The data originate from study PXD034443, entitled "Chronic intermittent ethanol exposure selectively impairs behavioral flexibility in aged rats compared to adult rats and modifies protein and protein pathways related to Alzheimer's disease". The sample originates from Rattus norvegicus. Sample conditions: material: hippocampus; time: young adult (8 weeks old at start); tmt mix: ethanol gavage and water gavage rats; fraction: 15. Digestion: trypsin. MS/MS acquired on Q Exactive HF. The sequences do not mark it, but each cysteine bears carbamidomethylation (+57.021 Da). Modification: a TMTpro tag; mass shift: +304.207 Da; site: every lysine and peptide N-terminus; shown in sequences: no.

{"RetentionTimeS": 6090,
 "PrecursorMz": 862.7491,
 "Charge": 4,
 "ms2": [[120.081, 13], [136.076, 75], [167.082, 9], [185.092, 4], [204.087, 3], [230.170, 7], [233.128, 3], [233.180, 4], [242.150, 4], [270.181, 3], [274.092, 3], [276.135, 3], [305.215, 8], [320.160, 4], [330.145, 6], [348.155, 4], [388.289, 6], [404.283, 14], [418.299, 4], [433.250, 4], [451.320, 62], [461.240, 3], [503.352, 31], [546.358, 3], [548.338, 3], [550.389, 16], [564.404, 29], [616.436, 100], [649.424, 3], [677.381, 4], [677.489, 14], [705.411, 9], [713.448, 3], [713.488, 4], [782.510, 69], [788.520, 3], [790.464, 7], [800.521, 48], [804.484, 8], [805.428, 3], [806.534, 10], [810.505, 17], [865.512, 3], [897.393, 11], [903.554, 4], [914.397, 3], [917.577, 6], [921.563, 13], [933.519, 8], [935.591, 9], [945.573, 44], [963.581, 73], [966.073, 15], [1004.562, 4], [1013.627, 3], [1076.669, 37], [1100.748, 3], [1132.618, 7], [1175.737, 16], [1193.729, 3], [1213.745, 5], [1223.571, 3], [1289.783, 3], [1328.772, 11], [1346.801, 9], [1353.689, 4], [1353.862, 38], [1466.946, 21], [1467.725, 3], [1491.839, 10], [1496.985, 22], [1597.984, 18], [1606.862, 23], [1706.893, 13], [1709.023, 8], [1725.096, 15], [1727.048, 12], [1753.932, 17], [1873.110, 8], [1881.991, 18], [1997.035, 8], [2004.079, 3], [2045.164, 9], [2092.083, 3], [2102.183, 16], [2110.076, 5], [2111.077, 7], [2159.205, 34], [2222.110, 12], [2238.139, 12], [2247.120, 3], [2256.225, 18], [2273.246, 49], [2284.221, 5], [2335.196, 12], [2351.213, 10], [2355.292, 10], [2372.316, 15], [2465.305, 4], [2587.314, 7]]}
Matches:
1. VVLPSYLVNGGDGFQMIKDELLK	99%
Modifications: only the fixed ones
Formula: C140[13C]21H262N30[15N]6O43S
Share of listed intensity explained: 70%
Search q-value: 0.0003
Protein match: 5'-nucleotidase (Nt5e, P21588)
Neutral mass: 3446.967 Da
Order not fixed by the main ion series: D12-G13, F14-Q15
What each peak is: y1 = 451.32; y2 = 564.40; y3 = 677.49; y4 = 806.53; y5 = 921.56; y6 = 1353.86; y7 = 1466.95; y8 = 1597.98; y10 = 1873.11; y12 = 2045.16; y13 = 2102.18; y14 = 2159.21; y15 = 2273.25; y16 = 2372.32; b1 = 404.28; b2 = 503.35; b3 = 616.44; b4 = 713.49; b5 = 800.52; b6 = 963.58; b7 = 1076.67; b8 = 1175.74; b9 = 1289.78; b10 = 1346.80; y4-H2O = 788.52; y5-H2O = 903.55; y9-NH3 = 1709.02; y15-NH3 = 2256.23; y16-NH3 = 2355.29; b5-H2O = 782.51; b6-H2O = 945.57; a6 = 935.59; int. PS-H2O = 167.08; int. PS = 185.09; int. FQ = 276.14; int. PSY-H2O = 330.15; int. PSY = 348.16; int. LPSY = 461.24; int. KD = 548.34; int. KDE = 677.38; int. IKDE = 790.46; Imm-F = 120.08; Imm-Y = 136.08; intact tag = 305.22